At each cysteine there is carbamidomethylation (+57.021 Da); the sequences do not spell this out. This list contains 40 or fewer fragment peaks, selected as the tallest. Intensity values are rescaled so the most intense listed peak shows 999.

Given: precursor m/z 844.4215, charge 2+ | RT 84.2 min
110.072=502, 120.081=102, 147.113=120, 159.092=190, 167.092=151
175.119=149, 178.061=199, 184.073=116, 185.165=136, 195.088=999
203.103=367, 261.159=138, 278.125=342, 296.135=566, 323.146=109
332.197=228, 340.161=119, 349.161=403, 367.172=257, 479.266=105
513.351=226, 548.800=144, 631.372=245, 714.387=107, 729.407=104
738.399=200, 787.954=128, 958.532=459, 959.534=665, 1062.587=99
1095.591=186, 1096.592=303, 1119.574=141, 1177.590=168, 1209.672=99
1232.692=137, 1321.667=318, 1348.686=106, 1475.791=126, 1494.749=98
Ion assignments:
* 110.072 = Imm-H
* 159.092 = Imm-W
* 167.092 = a2
* 195.088 = b2
* 203.103 = y2
* 278.125 = b3-H2O
* 296.135 = b3
* 340.161 = y3
* 349.161 = b4-H2O
* 367.172 = b4
* 1321.667 = y11
* 1348.686 = b12
Candidate: GHTAPIWQLSWAHPS
ID confidence: likely

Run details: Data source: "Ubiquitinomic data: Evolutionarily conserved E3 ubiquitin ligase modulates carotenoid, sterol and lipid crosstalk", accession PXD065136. Sample: Phaffia rhodozyma. Recorded for this sample: strain: CBS 6938; material: cells; time: 12 h culture; extract: K-ε-GG ubiquitin remnant peptide enrichment. Cleavage enzyme: trypsin. Measured on Q Exactive HF-X (HCD).